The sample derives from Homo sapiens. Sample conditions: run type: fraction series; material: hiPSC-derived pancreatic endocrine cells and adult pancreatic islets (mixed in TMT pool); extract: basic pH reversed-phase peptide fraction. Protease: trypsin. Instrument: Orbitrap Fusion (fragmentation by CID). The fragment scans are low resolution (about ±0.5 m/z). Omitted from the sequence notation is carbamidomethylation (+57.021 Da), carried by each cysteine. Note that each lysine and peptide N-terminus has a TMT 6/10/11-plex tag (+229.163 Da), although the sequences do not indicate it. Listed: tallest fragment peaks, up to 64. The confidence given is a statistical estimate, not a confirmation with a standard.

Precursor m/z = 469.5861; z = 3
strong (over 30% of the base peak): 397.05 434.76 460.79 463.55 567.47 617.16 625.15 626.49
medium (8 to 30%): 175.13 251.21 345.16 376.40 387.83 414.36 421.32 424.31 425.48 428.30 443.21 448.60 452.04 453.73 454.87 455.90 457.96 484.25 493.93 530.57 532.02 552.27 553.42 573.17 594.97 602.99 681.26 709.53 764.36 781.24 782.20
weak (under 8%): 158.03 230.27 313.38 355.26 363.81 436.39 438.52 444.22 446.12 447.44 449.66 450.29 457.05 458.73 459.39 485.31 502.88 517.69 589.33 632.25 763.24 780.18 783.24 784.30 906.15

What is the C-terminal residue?
R = arginine.

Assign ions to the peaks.
y(1)+ +R = 175.13, y(3)+ +FV = 421.32, y(4)+ +M = 552.27, y(5)+ +E = 681.26, y(7)++ +PQ = 453.73, y(8)++ +R = 532.02, b(1)+ +D = 345.16, b(2)++ +R = 251.21, b(4)++ +PQ = 363.81, b(5)++ +E = 428.30, b(6)++ +M = 493.93, b(7)++ +F = 567.47, b(8)++ +V = 617.16, y(1)-NH3+ = 158.03, b(2)-NH3+ = 484.25, prec-H2O+++ = 463.55

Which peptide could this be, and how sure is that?
DRPQEMFVR
P(correct): 99%